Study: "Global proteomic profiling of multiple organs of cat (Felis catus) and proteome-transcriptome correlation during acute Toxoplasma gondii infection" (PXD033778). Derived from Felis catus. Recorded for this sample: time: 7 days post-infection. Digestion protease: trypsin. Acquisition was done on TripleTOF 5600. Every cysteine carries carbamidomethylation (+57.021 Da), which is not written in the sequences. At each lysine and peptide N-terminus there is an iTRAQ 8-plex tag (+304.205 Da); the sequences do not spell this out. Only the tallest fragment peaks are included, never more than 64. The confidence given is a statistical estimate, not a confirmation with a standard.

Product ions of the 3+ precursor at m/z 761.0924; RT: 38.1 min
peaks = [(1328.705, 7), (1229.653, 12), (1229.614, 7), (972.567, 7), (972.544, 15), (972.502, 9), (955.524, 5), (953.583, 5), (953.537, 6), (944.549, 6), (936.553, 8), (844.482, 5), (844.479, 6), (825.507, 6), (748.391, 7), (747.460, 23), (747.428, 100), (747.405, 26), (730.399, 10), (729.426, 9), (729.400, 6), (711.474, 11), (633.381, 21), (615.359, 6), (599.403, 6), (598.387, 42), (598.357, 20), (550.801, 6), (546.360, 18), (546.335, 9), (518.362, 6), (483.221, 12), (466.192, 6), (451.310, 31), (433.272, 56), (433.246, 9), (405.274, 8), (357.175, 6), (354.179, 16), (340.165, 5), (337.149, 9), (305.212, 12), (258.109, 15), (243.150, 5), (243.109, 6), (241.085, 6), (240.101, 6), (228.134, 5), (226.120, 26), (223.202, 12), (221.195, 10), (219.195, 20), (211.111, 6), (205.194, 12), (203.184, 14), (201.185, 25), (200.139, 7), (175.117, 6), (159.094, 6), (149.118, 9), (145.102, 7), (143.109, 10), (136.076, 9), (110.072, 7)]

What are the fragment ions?
451.310 is y1+ +K | 598.387 is y2+ +F | 711.474 is y3+ +I | 825.507 is y4+ +N | 953.583 is y5+ +Q | 433.272 is b1+ +Q | 546.360 is b2+ +L | 633.381 is b3+ +S | 747.428 is b4+ +N | 844.482 is b5+ +P | 972.544 is b6+ +Q | 1229.653 is b8+ +QE | 1328.705 is b9+ +V | 936.553 is y5-NH3+ | 729.426 is b4-H2O+ | 730.399 is b4-NH3+ | 955.524 is b6-NH3+ | 405.274 is a1+ | 518.362 is a2+ | 944.549 is a6+ | 200.139 is internal VQ-CO | 226.120 is internal PQ | 228.134 is internal VQ | 243.109 is internal QN | 258.109 is internal QE | 354.179 is internal PQQ | 357.175 is internal QEV | 483.221 is internal PQQE | 305.212 is tag ion

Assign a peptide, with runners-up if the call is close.
QLSNPQQEVQNIFK
ID confidence: almost certain, 99%

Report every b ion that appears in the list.
b1, b2, b3, b4, b5, b6, b8 and b9.

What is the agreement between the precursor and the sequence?
The m/z calculates to 761.0969, so the error is -5.9 ppm.

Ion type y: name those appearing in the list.
y1, y2, y3, y4 and y5.

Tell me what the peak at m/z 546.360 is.
m/z 546.360 is assigned as b2+, that is, the first 2 residues (QL), charge 1+.